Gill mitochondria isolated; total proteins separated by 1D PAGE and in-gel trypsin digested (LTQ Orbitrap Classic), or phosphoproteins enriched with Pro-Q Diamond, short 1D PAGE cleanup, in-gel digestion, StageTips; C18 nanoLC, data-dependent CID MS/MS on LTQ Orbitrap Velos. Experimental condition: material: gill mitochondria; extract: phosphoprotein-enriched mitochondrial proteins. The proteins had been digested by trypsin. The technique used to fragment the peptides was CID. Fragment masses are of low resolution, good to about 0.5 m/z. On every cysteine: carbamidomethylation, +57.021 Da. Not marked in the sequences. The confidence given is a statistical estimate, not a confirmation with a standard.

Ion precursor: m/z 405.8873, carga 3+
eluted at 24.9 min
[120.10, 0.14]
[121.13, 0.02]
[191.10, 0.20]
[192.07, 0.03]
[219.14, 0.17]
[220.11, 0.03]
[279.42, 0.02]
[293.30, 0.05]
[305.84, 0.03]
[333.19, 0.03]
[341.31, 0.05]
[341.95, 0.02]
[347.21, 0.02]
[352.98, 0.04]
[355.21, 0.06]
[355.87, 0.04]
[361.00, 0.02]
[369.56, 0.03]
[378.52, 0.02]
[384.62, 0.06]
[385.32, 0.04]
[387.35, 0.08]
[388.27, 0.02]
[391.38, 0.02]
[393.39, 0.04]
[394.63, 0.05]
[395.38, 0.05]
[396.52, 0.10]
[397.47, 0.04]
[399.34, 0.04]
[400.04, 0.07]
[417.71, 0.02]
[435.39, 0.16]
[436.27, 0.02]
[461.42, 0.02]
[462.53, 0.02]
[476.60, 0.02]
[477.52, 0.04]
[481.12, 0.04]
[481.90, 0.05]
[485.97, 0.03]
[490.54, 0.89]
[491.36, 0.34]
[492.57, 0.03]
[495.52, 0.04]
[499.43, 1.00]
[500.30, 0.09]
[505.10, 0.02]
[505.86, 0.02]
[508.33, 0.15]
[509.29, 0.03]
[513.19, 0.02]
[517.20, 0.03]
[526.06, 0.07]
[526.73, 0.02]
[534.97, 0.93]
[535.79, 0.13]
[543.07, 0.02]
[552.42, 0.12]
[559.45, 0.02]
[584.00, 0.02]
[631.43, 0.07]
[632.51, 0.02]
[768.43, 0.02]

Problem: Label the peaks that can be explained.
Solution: y3 333.19 | y4 461.42 | y6 631.43 | y8^2 435.39 | y9^2 499.43 | y10^2 534.97 | b2 219.14 | b3 347.21 | b5^2 293.30 | b9^2 485.97 | y9-18^2 490.54 | a2 191.10 | immonium F 120.10 | y6+i 632.51

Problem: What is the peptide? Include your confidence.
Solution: {"FAQTHGLQSVK": "firm"}

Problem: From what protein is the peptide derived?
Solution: Coiled-coil domain-containing protein 81 (A0A8W8J2Y9), residues 86 to 96; the same sequence is also encoded elsewhere (other genes: 3).

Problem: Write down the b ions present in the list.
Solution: b2, b3, b5 and b9.